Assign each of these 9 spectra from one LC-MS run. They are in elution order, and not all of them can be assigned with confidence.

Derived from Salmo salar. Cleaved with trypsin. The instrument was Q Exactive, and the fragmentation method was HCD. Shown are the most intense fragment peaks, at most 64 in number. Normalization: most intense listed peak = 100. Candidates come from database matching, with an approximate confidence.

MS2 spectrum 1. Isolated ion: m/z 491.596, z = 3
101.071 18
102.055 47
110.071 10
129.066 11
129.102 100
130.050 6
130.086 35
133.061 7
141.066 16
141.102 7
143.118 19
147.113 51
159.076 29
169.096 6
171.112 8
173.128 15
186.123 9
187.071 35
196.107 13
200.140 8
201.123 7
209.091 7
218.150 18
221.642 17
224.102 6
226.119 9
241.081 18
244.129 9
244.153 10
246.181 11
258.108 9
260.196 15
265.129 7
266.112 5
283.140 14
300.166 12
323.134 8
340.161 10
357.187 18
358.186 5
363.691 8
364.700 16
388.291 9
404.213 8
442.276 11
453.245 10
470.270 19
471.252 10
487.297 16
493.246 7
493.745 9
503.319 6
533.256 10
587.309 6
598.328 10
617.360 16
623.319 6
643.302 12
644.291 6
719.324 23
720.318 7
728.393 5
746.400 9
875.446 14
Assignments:
y(1) +K: 147.113
y(2) +L: 260.196
y(3) +K: 388.291
y(4) +D: 503.319
y(5) +N: 617.360
y(6) +E: 746.400
y(7) +E: 875.446
y(10)²⁺ +GLQ: 587.309
b(2) +NK[Carbamidomethyl]: 300.166
b(3) +G: 357.187
b(4) +L: 470.270
b(5) +Q: 598.328
y(1)-H2O: 129.102
y(1)-NH3: 130.086
y(6)-H2O: 728.393
y(6)-H2O²⁺: 364.700
y(8)-H2O²⁺: 493.246
y(8)-NH3²⁺: 493.745
b(2)-NH3: 283.140
b(3)-NH3: 340.161
b(4)-NH3: 453.245
a(4): 442.276
int NDKL: 471.252
immonium Q: 101.071
immonium E: 102.055
Sequence: NK[Carbamidomethyl]GLQEENDKLK
Chance of being right: 50%
Next best: [Carbamidomethyl]-NKGLQEENDKLK (25%); something unlisted (25%)

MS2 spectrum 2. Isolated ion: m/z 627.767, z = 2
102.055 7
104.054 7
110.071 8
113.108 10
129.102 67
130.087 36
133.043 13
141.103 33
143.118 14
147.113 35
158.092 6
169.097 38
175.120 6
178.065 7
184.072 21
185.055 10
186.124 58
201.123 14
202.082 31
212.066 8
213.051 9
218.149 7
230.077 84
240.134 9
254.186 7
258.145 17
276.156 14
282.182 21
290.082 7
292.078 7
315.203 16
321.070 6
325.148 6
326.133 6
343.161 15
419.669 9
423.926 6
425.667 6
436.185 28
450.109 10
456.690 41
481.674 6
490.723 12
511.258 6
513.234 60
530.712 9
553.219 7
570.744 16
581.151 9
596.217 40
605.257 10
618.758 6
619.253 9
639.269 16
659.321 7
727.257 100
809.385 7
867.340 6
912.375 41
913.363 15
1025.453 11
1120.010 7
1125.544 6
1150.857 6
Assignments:
y(1) +K: 147.113
y(2) +E: 276.156
y(3) +C[Carbamidomethyl]: 436.185
y(4) +C[Carbamidomethyl]: 596.217
y(5) +M: 727.257
y(6) +K[Carbamidomethyl]: 912.375
y(6)²⁺: 456.690
y(7) +L: 1025.453
y(7)²⁺: 513.234
y(8)²⁺ +D: 570.744
b(2) +ND: 230.077
b(3) +L: 343.161
b(5) +K[Carbamidomethyl]M: 659.321
y(1)-H2O: 129.102
y(1)-NH3: 130.087
y(2)-H2O: 258.145
b(2)-H2O: 212.066
b(2)-NH3: 213.051
b(3)-H2O: 325.148
b(3)-NH3: 326.133
a(2): 202.082
precursor-H2O²⁺: 618.758
precursor-NH3²⁺: 619.253
int C[Carbamidomethyl]E: 290.082
int MC[Carbamidomethyl]: 292.078
int C[Carbamidomethyl]C[Carbamidomethyl]: 321.070
int C[Carbamidomethyl]C[Carbamidomethyl]E: 450.109
int MC[Carbamidomethyl]C[Carbamidomethyl]E: 581.151
immonium E: 102.055
immonium M: 104.054
immonium C(cam): 133.043
Sequence: NDLK[Carbamidomethyl]MC[Carbamidomethyl]C[Carbamidomethyl]EK
Chance of being right: 75%
Next best: something unlisted (25%)

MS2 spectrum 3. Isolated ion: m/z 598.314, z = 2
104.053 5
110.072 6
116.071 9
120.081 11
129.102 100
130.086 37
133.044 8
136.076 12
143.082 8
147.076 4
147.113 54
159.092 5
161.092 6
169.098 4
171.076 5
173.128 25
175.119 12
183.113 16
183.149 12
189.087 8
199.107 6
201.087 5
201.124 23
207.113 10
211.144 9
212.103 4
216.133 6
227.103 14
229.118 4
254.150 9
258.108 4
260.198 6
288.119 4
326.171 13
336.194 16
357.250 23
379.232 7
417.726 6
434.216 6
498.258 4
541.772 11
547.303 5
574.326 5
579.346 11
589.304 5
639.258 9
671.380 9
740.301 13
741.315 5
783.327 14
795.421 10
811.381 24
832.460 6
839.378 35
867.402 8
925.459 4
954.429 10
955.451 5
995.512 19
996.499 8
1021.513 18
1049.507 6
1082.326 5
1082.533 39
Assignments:
y(1) +K: 147.113
y(2) +L: 260.198
y(3) +P: 357.250
y(7): 795.421
y(9) +AE: 995.512
y(9)²⁺: 498.258
y(10) +S: 1082.533
y(10)²⁺: 541.772
b(2) +IS: 201.124
b(6): 639.258
b(7) +T: 740.301
b(8) +V: 839.378
b(10) +PL: 1049.507
y(1)-H2O: 129.102
y(1)-NH3: 130.086
b(2)-H2O: 183.113
b(3)-H2O: 254.150
a(2): 173.128
a(8): 811.381
a(10): 1021.513
precursor-H2O²⁺: 589.304
int PL-CO: 183.149
int AE: 201.087
int PL: 211.144
int SAE: 288.119
Sequence: ISAETDTVPLK with a sodium ion in place of a proton (+21.982 Da) (unlocalised)
Chance of being right: 90%
Next best: none close

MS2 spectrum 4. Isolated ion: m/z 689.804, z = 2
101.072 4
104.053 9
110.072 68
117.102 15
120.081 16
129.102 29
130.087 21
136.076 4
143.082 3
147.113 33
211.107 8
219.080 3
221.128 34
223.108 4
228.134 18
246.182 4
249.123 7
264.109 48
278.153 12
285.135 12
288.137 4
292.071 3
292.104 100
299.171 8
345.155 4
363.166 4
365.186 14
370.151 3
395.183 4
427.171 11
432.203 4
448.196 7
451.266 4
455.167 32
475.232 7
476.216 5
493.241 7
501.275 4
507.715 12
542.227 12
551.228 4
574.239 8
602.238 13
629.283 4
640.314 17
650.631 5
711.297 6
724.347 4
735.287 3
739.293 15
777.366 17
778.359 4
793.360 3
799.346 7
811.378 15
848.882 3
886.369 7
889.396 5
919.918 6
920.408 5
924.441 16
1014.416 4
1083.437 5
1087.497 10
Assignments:
y(1) +K: 147.113
y(2) +M: 278.153
y(3) +S: 365.186
y(4) +Q: 493.241
y(5) +F: 640.314
y(6) +H: 777.366
y(7) +F: 924.441
y(8) +Y: 1087.497
b(3) +GN[Ammonia-loss]H: 292.104
b(4) +Y: 455.167
b(5) +F: 602.238
b(6) +H: 739.293
b(6)²⁺: 370.151
b(7) +F: 886.369
b(8) +Q: 1014.416
b(8)²⁺: 507.715
b(9)²⁺ +S: 551.228
y(1)-H2O: 129.102
y(1)-NH3: 130.087
y(4)-H2O: 475.232
y(4)-NH3: 476.216
b(9)-H2O: 1083.437
b(9)-H2O²⁺: 542.227
a(3): 264.109
a(4): 427.171
a(5): 574.239
a(6): 711.297
int SM: 219.080
int FH: 285.135
int FQS-H2O: 345.155
int FQS: 363.166
int FHF: 432.203
int HYF: 448.196
immonium Q: 101.072
immonium M: 104.053
immonium H: 110.072
immonium F: 120.081
immonium Y: 136.076
Sequence: GN[Ammonia-loss]HYFHFQSMK
Chance of being right: 70%
Next best: something unlisted (30%)

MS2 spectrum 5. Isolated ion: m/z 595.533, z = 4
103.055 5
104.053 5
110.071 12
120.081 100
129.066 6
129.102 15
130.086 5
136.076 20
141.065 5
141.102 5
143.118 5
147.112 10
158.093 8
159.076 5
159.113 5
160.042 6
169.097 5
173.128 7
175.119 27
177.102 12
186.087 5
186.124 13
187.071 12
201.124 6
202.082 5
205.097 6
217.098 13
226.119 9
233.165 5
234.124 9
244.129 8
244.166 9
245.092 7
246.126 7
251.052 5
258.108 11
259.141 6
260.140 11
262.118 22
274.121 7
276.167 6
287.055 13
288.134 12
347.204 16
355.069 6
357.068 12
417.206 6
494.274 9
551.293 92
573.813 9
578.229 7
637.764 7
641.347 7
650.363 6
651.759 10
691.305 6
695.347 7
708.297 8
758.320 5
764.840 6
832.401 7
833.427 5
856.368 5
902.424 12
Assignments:
y(1) +R: 175.119
y(2) +T: 276.167
y(3) +A: 347.204
y(4) +F: 494.274
y(5) +G: 551.293
y(6) +V: 650.363
b(2) +FN: 262.118
b(10)²⁺: 578.229
b(11)²⁺ +F: 651.759
b(12)²⁺ +I: 708.297
b(13)²⁺ +L: 764.840
y(1)-NH3: 158.093
y(2)-NH3: 259.141
y(8)-H2O: 833.427
b(2)-NH3: 245.092
b(15)-H2O²⁺: 856.368
a(2): 234.124
int AD-CO: 159.076
int GF-CO: 177.102
int NA: 186.087
int AD: 187.071
int NS: 202.082
int GF: 205.097
int SVG-H2O: 226.119
int SVG: 244.129
immonium H: 110.071
immonium F: 120.081
Sequence: FNADSDSSHH[Carbamidomethyl]FILNSVGFATR
Chance of being right: 35%
Next best: FNADSDSSH[Carbamidomethyl]HFILNSVGFATR (35%); something unlisted (30%)

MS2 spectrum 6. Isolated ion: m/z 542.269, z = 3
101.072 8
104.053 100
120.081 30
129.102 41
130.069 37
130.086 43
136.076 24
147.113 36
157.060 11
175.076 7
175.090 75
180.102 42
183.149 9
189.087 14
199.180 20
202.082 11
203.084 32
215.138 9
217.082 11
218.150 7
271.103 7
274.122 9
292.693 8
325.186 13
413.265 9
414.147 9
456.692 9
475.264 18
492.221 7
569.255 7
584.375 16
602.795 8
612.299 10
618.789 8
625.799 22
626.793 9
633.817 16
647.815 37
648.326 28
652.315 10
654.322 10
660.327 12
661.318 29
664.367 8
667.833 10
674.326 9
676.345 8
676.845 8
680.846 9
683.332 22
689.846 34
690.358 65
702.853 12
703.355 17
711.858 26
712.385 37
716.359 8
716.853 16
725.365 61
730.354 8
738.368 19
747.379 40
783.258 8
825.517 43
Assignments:
y(1) +K: 147.113
y(5): 584.375
y(5)²⁺: 292.693
y(12)²⁺: 676.345
y(13)²⁺ +A: 711.858
y(14)²⁺ +A: 747.379
b(2) +MA: 203.084
b(3) +A: 274.122
y(1)-H2O: 129.102
y(1)-NH3: 130.086
y(12)-NH3²⁺: 667.833
y(13)-H2O²⁺: 702.853
y(14)-H2O²⁺: 738.368
a(2): 175.090
int PLN: 325.186
immonium M: 104.053
y(12)²⁺ M+1: 676.845
y(13)-H2O²⁺ M+1: 703.355
Sequence: MAATEVEGITPLNLK plus a calcium ion in place of two protons (+37.947 Da), site not determined
Chance of being right: 40%
Next best: something unlisted (60%)

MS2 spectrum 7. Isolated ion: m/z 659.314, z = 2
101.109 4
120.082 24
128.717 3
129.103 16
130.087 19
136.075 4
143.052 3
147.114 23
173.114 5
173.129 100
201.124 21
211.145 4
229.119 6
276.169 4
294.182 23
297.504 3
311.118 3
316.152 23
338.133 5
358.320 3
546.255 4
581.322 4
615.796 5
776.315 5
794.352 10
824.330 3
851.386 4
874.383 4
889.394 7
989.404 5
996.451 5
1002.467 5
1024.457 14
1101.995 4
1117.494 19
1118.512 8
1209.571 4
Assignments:
y(1) +K: 147.114
y(2) +F: 294.182
y(4) +TE[Cation:Na]: 546.255
y(6) +DD: 776.315
y(7) +L: 889.394
y(8) +L: 1002.467
y(9) +D: 1117.494
y(10)²⁺ +I: 615.796
b(2) +SI: 201.124
b(3) +D: 316.152
b(9): 1024.457
y(1)-H2O: 129.103
y(1)-NH3: 130.087
y(2)-H2O: 276.169
a(2): 173.129
a(9): 996.451
int ID: 229.119
immonium K: 101.109
immonium F: 120.082
Sequence: SIDLLDDTEFK with a sodium ion in place of a proton (+21.982 Da) (unlocalised)
Chance of being right: 90%
Next best: none close
Protein's organism: Salmo salar

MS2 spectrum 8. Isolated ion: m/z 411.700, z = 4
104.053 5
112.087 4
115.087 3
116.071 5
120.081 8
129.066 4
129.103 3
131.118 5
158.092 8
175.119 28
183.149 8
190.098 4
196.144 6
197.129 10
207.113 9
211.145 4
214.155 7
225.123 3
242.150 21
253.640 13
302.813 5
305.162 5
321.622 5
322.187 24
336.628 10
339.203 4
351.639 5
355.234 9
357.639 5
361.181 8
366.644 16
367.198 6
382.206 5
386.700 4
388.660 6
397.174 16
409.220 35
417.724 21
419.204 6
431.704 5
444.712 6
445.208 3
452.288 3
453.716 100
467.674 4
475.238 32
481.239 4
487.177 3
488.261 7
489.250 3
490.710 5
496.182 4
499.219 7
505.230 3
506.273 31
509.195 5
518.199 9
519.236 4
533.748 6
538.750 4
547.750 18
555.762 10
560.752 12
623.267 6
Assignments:
y(1) +R: 175.119
y(2) +F: 322.187
y(3) +S: 409.220
y(4) +P: 506.273
y(4)²⁺: 253.640
b(2) +IQ: 242.150
b(3) +L: 355.234
b(4) +P: 452.288
y(1)-NH3: 158.092
y(2)-NH3: 305.162
y(4)-H2O: 488.261
y(4)-NH3: 489.250
b(2)-NH3: 225.123
a(2): 214.155
int QLP: 339.203
immonium M: 104.053
immonium R-NH3: 112.087
immonium F: 120.081
Sequence: IQLPITSDMTPSFR and a calcium ion in place of two protons (+37.947 Da), position not fixed by the fragments
Chance of being right: 90%
Next best: none close
Protein's organism: Salmo salar

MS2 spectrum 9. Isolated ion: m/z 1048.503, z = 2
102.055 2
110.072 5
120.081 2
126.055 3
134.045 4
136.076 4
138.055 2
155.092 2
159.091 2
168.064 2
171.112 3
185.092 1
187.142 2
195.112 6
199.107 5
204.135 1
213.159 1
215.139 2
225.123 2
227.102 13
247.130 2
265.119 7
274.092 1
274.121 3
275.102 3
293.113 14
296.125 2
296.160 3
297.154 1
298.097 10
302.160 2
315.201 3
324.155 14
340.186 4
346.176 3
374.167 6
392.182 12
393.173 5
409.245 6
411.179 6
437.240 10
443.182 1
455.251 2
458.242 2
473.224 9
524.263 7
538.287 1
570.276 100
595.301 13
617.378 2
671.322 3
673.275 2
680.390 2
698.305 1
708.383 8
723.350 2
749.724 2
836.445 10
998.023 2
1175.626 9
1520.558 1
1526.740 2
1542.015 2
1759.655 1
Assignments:
y(1) +D: 134.045
y(2) +L: 247.130
y(4) +PE: 473.224
y(5) +P: 570.276
y(6) +T: 671.322
b(2) +HC[Carbamidomethyl]: 298.097
b(3) +I: 411.179
b(4) +L: 524.263
b(5) +A: 595.301
b(6) +I: 708.383
b(7) +Q: 836.445
b(13): 1526.740
b(3)-H2O: 393.173
a(6): 680.390
int TP-CO: 171.112
int PP: 195.112
int TP: 199.107
int PE: 227.102
int C[Carbamidomethyl]I: 274.121
int TPP: 296.160
int PPE: 324.155
int PEL: 340.186
int FTP: 346.176
int PPEL: 437.240
int C[Carbamidomethyl]ILA: 458.242
immonium E: 102.055
immonium H: 110.072
immonium F: 120.081
Sequence: HC[Carbamidomethyl]ILAIQPDTEFTPPELD
Chance of being right: 99%
Next best: none close
Mods: carbamidomethylation on C2
Formula: C93H142N22O31S
Bond coverage: 11 of 17
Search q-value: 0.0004